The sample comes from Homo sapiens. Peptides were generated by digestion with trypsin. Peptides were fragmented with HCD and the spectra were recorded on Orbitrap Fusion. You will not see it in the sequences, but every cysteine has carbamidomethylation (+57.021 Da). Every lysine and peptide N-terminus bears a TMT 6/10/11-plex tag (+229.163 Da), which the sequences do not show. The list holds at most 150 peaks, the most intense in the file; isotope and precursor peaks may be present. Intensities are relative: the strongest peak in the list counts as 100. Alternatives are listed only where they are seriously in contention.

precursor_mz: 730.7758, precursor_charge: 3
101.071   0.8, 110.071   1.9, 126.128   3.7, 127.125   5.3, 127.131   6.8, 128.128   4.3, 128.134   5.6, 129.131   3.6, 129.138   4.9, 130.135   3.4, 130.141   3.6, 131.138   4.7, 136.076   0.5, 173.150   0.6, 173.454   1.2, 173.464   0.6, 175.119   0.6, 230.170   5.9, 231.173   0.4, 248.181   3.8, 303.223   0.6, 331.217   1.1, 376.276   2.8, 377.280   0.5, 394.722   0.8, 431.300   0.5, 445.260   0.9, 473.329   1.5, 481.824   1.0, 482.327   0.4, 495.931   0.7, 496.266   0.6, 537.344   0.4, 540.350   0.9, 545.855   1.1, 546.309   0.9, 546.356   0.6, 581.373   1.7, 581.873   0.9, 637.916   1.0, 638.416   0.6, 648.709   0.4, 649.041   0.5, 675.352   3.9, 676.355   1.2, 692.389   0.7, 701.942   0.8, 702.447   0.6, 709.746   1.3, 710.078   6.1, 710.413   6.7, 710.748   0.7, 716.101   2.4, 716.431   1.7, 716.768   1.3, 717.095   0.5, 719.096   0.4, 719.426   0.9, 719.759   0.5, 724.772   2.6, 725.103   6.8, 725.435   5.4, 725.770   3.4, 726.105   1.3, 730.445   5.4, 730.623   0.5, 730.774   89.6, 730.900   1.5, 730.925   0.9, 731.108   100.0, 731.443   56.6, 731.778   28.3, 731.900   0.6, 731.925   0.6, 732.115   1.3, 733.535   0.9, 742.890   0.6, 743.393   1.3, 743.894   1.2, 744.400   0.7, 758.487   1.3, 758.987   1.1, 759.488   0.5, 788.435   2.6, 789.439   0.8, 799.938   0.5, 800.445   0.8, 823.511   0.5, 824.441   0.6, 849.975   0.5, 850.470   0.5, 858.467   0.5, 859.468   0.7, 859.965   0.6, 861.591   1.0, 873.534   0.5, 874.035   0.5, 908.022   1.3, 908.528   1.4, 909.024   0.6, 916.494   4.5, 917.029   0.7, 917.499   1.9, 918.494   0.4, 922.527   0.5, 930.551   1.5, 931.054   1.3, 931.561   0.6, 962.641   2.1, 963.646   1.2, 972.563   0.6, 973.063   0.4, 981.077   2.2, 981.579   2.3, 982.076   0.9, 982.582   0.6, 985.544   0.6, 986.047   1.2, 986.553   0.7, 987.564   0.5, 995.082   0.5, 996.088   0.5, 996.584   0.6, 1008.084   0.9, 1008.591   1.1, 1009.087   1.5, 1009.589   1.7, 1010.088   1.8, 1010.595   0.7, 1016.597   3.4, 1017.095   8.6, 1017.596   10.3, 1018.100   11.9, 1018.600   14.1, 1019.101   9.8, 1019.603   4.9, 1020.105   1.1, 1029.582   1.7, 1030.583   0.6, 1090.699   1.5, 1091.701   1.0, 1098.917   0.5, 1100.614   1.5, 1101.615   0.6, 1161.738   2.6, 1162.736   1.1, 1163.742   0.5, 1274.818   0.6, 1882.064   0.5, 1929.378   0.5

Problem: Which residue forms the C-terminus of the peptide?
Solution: Lysine, K.

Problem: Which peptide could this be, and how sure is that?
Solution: TNTELQIAQTQKK - 0.99

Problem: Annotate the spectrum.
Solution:
imm Q: 101.071
reporter ion: 126.128
reporter ion: 127.125
reporter ion: 127.131
reporter ion: 128.128
reporter ion: 128.134
reporter ion: 129.131
reporter ion: 129.138
reporter ion: 130.135
reporter ion: 130.141
reporter ion: 131.138
whole tag: 230.170
whole tag M+1: 231.173
a1: 303.223
b1: 331.217
y1: 376.276
y1 M+1: 377.280
y3²⁺: 431.300
b2: 445.260
y4²⁺: 481.824
y4²⁺ M+1: 482.327
y5-NH3²⁺: 537.344
y5²⁺: 545.855
b3: 546.309
y5²⁺ M+1: 546.356
y6²⁺: 581.373
y6²⁺ M+1: 581.873
y7²⁺: 637.916
y7²⁺ M+1: 638.416
b4: 675.352
b4 M+1: 676.355
y8²⁺: 701.942
y8²⁺ M+1: 702.447
precursor-H2O³⁺: 724.772
precursor-NH3³⁺: 725.103
precursor-NH3³⁺ M+1: 725.435
precursor-NH3³⁺ M+2: 725.770
precursor-NH3³⁺ M+3: 726.105
precursor³⁺: 730.774
precursor³⁺ M+1: 731.108
precursor³⁺ M+2: 731.443
precursor³⁺ M+3: 731.778
y2: 733.535
y9²⁺: 758.487
y9²⁺ M+1: 758.987
y9²⁺ M+2: 759.488
b5: 788.435
b5 M+1: 789.439
y3: 861.591
y11²⁺: 873.534
y11²⁺ M+1: 874.035
b12²⁺: 908.022
b12²⁺ M+1: 908.528
b12²⁺ M+2: 909.024
b6: 916.494
b6 M+1: 917.499
b6 M+2: 918.494
y12²⁺: 930.551
y12²⁺ M+1: 931.054
y12²⁺ M+2: 931.561
y4: 962.641
y4 M+1: 963.646
b7: 1029.582
b7 M+1: 1030.583
y5: 1090.699
y5 M+1: 1091.701
b8: 1100.614
b8 M+1: 1101.615
y6: 1161.738
y6 M+1: 1162.736
y6 M+2: 1163.742
y7: 1274.818

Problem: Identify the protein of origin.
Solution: Dynein regulatory complex protein 9 (IQCG, Q9H095), residues 271 to 283.